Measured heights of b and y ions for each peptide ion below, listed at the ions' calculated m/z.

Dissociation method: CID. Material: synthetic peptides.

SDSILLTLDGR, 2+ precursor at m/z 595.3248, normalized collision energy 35
175.119 1 y1
203.066 3 b2
232.140 15 y2
281.153 1 y5²⁺
290.098 6 b3
337.695 1 y6²⁺
347.167 42 y3
394.237 1 y7²⁺
403.182 13 b4
450.779 1 y8²⁺
460.251 49 y4
494.295 6 y9²⁺
516.266 36 b5
561.299 100 y5
629.350 42 b6
674.383 94 y6
730.398 24 b7
787.467 73 y7
843.482 17 b8
900.551 6 y8
958.509 10 b9
987.583 8 y9
1015.531 2 b10
1102.610 1 y10

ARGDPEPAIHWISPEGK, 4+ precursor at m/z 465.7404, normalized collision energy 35
143.087 1 b3²⁺
147.113 1 y1
167.092 1 y3²⁺
200.601 1 b4²⁺
204.134 1 y2
215.618 1 y4²⁺
228.146 1 b2
249.127 4 b5²⁺
285.167 1 b3
313.648 50 b6²⁺
318.500 1 y8³⁺
333.177 1 y3
348.846 1 b10³⁺
356.194 1 y9³⁺
362.175 1 b7²⁺
397.693 1 b8²⁺
400.194 9 b4
408.716 1 y7²⁺
410.872 1 b11³⁺
412.224 78 y11³⁺
430.230 1 y4
448.567 1 b12³⁺
454.235 1 b9²⁺
455.238 1 y12³⁺
477.246 1 y8²⁺
477.577 1 b13³⁺
487.589 2 y13³⁺
497.247 3 b5
517.262 1 y5
522.765 1 b10²⁺
525.932 1 y14³⁺
533.788 1 y9²⁺
552.943 1 b15³⁺
569.306 2 y10²⁺
615.804 1 b11²⁺
617.833 100 y11²⁺
626.289 19 b6
630.346 1 y6
672.346 1 b12²⁺
682.354 1 y12²⁺
715.862 1 b13²⁺
723.342 1 b7
730.880 1 y13²⁺
788.394 1 y14²⁺
794.379 1 b8
816.425 1 y7
953.484 1 y8
1066.568 1 y9

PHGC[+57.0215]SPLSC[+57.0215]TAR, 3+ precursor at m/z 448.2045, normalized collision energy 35
174.106 1 y3²⁺
175.119 2 y1
235.119 3 b2
246.156 5 y2
254.121 6 y4²⁺
270.105 1 b5²⁺
292.140 1 b3
297.637 40 y5²⁺
318.632 62 b6²⁺
347.204 18 y3
354.179 1 y6²⁺
375.174 82 b7²⁺
402.705 25 y7²⁺
418.690 39 b8²⁺
446.221 1 y8²⁺
452.171 1 b4
498.705 10 b9²⁺
507.234 34 y4
526.237 2 y9²⁺
539.203 14 b5
549.229 6 b10²⁺
584.747 5 b11²⁺
594.266 100 y5
636.256 3 b6
707.350 6 y6
749.340 20 b7
804.403 2 y7
836.372 2 b8
996.403 1 b9

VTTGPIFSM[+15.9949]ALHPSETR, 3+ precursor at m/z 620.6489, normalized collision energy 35
175.119 1 y1
201.123 4 b2
203.108 1 y3²⁺
246.624 1 y4²⁺
276.167 4 y2
295.151 1 y5²⁺
302.171 1 b3
359.193 3 b4
363.680 4 y6²⁺
405.209 1 y3
420.222 1 y7²⁺
456.245 1 b5
492.241 1 y4
529.258 4 y9²⁺
569.329 2 b6
572.774 9 y10²⁺
589.294 4 y5
636.326 1 b12²⁺
646.309 10 y11²⁺
702.851 3 y12²⁺
716.398 2 b7
726.353 1 y6
728.369 1 b14²⁺
751.377 49 y13²⁺
779.888 31 y14²⁺
792.890 5 b15²⁺
803.430 1 b8
830.412 100 y15²⁺
839.437 1 y7
843.414 1 b16²⁺
880.935 12 y16²⁺
910.474 1 y8
950.465 1 b9
1021.502 1 b10
1057.510 1 y9
1134.586 1 b11
1144.542 1 y10
1271.645 1 b12

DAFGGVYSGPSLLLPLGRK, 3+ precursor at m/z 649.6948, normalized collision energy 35
187.071 1 b2
237.163 1 y4²⁺
303.214 1 y2
334.140 8 b3
342.232 1 y6²⁺
360.235 1 y3
391.161 7 b4
398.774 1 y7²⁺
448.183 5 b5
455.316 2 y8²⁺
473.319 1 y4
498.832 1 y9²⁺
547.251 21 b6
547.358 21 y10²⁺
570.372 4 y5
575.869 32 y11²⁺
619.385 25 y12²⁺
683.456 2 y6
700.917 100 y13²⁺
710.314 3 b7
750.451 18 y14²⁺
778.962 38 y15²⁺
796.540 1 y7
797.346 9 b8
807.472 100 y16²⁺
854.368 4 b9
881.007 32 y17²⁺
900.986 1 b18²⁺
909.624 1 y8
916.525 2 y18²⁺
951.421 1 b10
996.656 1 y9
1038.453 1 b11
1151.537 4 b12
1264.621 1 b13
1377.705 1 b14

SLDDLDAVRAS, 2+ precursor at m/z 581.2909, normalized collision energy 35
177.087 4 y2
201.123 11 b2
252.150 1 y5²⁺
316.150 12 b3
333.188 100 y3
366.206 1 y7²⁺
431.177 11 b4
432.257 31 y4
481.233 6 y9²⁺
493.251 39 b9²⁺
503.294 32 y5
528.770 53 b10²⁺
537.775 3 y10²⁺
544.261 33 b5
618.321 73 y6
659.288 20 b6
730.325 19 b7
731.405 23 y7
829.394 63 b8
846.432 17 y8
961.458 56 y9
985.495 39 b9
1056.532 3 b10

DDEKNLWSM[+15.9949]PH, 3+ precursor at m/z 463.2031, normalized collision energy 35
156.077 14 y1
231.061 13 b2
244.102 10 y4²⁺
244.603 10 b4²⁺
253.130 8 y2
301.624 2 b5²⁺
337.142 14 y5²⁺
360.104 5 b3
393.684 5 y6²⁺
400.165 8 y3
451.206 60 b7²⁺
487.197 100 y4
488.199 28 b4
494.722 6 b8²⁺
514.753 8 y8²⁺
568.240 3 b9²⁺
579.274 40 y9²⁺
602.242 12 b5
616.766 5 b10²⁺
636.788 3 y10²⁺
673.276 20 y5
715.326 30 b6
786.360 1 y6
900.403 1 y7
901.405 3 b7
988.437 1 b8
1135.472 1 b9

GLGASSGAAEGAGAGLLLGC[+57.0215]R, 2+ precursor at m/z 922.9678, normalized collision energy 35
299.171 1 b4
335.150 3 y2
386.203 2 b5
392.171 45 y3
473.235 3 b6
494.274 2 y10²⁺
505.255 35 y4
522.785 1 y11²⁺
530.257 1 b7
587.306 1 y12²⁺
601.294 6 b8
618.339 41 y5
622.824 1 y13²⁺
658.343 1 y14²⁺
672.331 8 b9
730.370 3 y16²⁺
731.423 15 y6
773.886 6 y17²⁺
788.445 70 y7
801.374 26 b10
809.404 4 y18²⁺
837.915 19 y19²⁺
858.395 8 b11
859.482 26 y8
894.457 5 y20²⁺
916.503 66 y9
929.432 2 b12
986.454 8 b13
987.540 24 y10
1044.562 100 y11
1057.491 25 b14
1114.512 7 b15
1173.604 57 y12
1227.596 17 b16
1244.642 54 y13
1315.679 13 y14
1340.680 20 b17
1372.700 23 y15
1453.765 35 b18
1459.732 17 y16
1510.786 4 b19
1546.764 5 y17
1617.801 1 y18
1670.817 7 b20
1674.823 1 y19